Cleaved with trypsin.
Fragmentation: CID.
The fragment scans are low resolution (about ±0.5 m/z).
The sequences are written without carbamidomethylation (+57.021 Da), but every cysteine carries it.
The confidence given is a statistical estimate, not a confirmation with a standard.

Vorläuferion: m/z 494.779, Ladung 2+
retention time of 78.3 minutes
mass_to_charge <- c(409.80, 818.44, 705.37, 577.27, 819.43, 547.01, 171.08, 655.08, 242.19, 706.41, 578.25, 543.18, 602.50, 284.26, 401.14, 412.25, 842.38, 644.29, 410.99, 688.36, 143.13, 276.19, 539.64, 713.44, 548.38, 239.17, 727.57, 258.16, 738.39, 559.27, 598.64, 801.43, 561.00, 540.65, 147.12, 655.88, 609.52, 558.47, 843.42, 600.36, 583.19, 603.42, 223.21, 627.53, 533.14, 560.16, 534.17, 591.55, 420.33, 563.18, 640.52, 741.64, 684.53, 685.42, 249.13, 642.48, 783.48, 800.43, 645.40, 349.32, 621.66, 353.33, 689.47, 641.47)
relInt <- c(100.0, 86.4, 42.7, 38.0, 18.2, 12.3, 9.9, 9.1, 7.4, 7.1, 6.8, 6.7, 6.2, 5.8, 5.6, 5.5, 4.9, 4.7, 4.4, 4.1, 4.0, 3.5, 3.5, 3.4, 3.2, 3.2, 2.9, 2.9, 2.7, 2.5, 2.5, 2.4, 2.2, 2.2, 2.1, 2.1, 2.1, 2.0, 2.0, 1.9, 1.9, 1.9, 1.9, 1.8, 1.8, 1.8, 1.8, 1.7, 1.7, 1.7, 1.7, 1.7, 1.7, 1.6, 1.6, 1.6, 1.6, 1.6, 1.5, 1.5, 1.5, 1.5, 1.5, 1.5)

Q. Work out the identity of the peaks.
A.
m/z 409.80: y7²⁺
m/z 818.44: y7
m/z 705.37: y6
m/z 577.27: y5
m/z 819.43: y7 isotope
m/z 171.08: b2
m/z 706.41: y6 isotope
m/z 578.25: y5 isotope
m/z 543.18: b5
m/z 284.26: b3
m/z 412.25: b4
m/z 842.38: b8
m/z 688.36: y6-NH3
m/z 143.13: a2
m/z 276.19: y2
m/z 713.44: b7
m/z 258.16: y2-H2O
m/z 559.27: y5-H2O
m/z 801.43: y7-NH3
m/z 147.12: y1
m/z 843.42: b8 isotope
m/z 689.47: y6-NH3 isotope

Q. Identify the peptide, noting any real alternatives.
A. AVLQMGLEK - confident